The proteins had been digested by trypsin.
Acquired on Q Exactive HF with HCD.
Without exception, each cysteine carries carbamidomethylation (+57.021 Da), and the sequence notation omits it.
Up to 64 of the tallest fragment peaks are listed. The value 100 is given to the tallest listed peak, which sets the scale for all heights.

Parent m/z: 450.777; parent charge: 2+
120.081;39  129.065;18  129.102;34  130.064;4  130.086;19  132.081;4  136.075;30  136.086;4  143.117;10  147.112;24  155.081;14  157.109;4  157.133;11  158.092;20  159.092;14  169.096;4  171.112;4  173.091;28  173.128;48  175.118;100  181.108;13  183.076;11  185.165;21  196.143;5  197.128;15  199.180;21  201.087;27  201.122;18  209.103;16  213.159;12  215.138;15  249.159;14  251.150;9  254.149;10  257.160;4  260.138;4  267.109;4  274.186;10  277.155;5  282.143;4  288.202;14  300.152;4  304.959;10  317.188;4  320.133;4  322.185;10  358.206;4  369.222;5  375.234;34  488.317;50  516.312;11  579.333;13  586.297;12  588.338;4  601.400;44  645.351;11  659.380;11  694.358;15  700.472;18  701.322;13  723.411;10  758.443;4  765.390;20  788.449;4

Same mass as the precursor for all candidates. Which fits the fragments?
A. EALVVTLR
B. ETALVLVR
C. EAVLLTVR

C

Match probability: 0.99
What each peak is: 175.118: y1 +R | 274.186: y2 +V | 375.234: y3 +T | 488.317: y4 +L | 601.400: y5 +L | 700.472: y6 +V | 201.087: b2 +EA | 300.152: b3 +V | 157.109: y1-H2O | 158.092: y1-NH3 | 257.160: y2-NH3 | 358.206: y3-NH3 | 183.076: b2-H2O | 282.143: b3-H2O | 173.091: a2